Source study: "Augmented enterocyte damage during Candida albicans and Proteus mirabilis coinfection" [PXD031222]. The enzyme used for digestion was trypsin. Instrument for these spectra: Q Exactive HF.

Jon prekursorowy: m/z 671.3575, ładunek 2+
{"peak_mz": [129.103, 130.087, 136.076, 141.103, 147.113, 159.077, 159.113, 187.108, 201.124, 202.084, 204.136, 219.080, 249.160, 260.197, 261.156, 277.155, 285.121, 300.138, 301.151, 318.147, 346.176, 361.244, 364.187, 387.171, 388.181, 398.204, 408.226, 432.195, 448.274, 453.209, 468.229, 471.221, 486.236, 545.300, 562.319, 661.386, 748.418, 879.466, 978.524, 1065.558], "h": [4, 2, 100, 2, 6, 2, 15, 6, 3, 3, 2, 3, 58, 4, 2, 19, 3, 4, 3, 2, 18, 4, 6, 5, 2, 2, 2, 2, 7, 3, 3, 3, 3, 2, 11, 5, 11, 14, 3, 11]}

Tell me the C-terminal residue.
It is lysine (K).

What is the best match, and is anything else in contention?
1) YLSVMSVNSTLK	confident

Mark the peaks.
  136.076 imm Y
  249.160 a2
  277.155 b2
  346.176 b3-H2O
  159.113 SV-CO internal
  879.466 y8
  1065.558 y10
  748.418 y7
  562.319 y5
  448.274 y4
  364.187 b3
  187.108 SV internal
  147.113 y1
  661.386 y6
  260.197 y2
  361.244 y3
  129.103 y1-H2O
  300.138 SVM-H2O internal
  301.151 SVN internal
  201.124 LS internal
  978.524 y9
  219.080 MS internal
  202.084 NS internal
  318.147 SVM internal
  130.087 y1-NH3
  388.181 SVNS internal
  545.300 y5-NH3

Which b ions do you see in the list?
b2 and b3.

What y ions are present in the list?
y1, y2, y3, y4, y5, y6, y7, y8, y9 and y10.